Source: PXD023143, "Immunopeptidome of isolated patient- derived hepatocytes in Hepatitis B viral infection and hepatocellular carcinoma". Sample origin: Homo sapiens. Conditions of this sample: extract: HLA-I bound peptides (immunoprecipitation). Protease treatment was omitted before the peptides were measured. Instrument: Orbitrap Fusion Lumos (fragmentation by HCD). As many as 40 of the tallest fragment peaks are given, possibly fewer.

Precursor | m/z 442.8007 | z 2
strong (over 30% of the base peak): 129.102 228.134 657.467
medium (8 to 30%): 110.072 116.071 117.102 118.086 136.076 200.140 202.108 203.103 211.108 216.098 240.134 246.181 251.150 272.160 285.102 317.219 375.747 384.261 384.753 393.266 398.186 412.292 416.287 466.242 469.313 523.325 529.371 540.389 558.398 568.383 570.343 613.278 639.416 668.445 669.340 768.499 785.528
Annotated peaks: y1 118.086; y2 246.181; y3 317.219; y4 416.287; y5 529.371; y6 657.467; y7 785.528; y7²⁺ 393.266; b2 228.134; b4 469.313; b5 568.383; b6 639.416; b7²⁺ 384.261; y7-NH3 768.499; y7-NH3²⁺ 384.753; b2-NH3 211.108; b7-NH3²⁺ 375.747; a2 200.140; a5 540.389; KLVA internal 412.292
Best candidate: VQKLVAKV (very strong)
Modified residues: none; Elemental formula: C41H77N11O10; Precursor mass error: +1.5 ppm; Protein: Caskin-2 (CASKIN2, Q8WXE0); Location: 19-26; Species: Homo sapiens; Precursor neutral mass: 883.587 Da; Order not fixed by the main ion series: none